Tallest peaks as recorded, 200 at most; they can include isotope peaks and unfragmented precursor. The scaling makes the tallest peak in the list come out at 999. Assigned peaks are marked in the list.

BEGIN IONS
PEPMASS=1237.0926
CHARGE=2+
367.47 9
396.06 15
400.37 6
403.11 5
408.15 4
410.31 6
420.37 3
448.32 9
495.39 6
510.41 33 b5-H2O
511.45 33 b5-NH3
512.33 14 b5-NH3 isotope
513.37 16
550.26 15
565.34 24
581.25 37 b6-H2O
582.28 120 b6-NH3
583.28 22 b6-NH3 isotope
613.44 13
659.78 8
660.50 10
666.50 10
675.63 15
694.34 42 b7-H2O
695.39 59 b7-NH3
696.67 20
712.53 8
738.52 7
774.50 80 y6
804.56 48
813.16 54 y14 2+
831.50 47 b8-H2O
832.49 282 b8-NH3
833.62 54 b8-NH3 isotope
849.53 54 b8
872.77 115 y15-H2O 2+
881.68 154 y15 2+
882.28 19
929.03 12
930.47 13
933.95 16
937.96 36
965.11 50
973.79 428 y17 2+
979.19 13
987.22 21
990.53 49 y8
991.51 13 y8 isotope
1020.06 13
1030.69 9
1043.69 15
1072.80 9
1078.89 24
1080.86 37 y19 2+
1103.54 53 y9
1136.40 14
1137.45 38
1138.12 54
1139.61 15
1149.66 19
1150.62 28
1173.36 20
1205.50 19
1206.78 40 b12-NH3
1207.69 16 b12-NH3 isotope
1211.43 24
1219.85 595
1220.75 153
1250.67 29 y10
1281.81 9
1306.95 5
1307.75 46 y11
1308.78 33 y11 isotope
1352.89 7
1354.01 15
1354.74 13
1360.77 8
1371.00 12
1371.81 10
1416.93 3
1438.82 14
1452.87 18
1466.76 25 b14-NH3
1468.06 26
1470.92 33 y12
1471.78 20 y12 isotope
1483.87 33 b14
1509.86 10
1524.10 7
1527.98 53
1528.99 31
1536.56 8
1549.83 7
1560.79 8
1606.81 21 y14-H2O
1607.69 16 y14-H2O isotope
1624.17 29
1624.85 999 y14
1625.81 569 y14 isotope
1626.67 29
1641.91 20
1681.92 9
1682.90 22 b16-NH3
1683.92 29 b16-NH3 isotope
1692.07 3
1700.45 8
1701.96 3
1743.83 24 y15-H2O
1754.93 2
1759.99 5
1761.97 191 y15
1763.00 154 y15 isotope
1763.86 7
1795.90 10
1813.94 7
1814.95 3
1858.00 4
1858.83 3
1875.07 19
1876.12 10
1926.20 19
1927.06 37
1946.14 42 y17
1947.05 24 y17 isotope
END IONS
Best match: QANVDAIHPGYGFLSENEQFAR[Label:13C(6)15N(4)] - high, 99%
Formula: C103[13C]6H159N27[15N]4O35; Error: +0.4 ppm; Share of listed intensity explained: 68%; Bonds covered: 10 of 21; Source protein: Pyruvate carboxylase (pycA, A0A0H3JRU9)

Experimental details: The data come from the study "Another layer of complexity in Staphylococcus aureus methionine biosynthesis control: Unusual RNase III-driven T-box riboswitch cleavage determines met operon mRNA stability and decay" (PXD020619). Source organism: Staphylococcus aureus subsp. aureus str. Newman. Sample details: strain: Newman; material: cells; medium: chemically defined medium without methionine; treatment: methionine addition after methionine deprivation; dose: 10 mM methionine. The protease used was trypsin. The fragment scans are low resolution (about ±0.5 m/z).